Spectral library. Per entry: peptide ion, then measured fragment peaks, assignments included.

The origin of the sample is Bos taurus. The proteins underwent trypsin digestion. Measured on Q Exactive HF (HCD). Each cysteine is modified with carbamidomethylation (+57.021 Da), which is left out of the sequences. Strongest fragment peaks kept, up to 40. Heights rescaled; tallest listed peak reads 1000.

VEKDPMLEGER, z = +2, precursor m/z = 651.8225
110.072:34
129.103:252
147.113:36
171.077:30
173.129:56
175.119:142 "y1"
199.109:25
201.124:253 "a2"
226.119:61
229.121:88 "b2"
240.135:108 "int. EK-H2O"
244.130:82 "int. KD"
251.106:26
258.145:29 "int. EK"
260.108:49
280.098:86
355.162:39 "int. EKD-H2O"
361.183:78 "y3"
373.172:60 "int. EKD"
386.243:53
401.166:24
416.205:60 "y7 2+"
454.232:28 "b4-H2O"
472.240:157 "b4"
490.223:54 "y4"
537.766:117 "y9 2+"
593.285:30 "y10-H2O 2+"
593.788:40 "y10-H2O 2+ 13C"
602.291:35 "y10 2+"
603.308:65 "y5"
634.321:39
734.348:43 "y6"
814.387:31
829.363:39
831.403:1000 "y7"
918.426:27
932.454:25
946.430:303 "y8"
1074.521:130 "y9"
1103.467:31
Estimated probability: 99%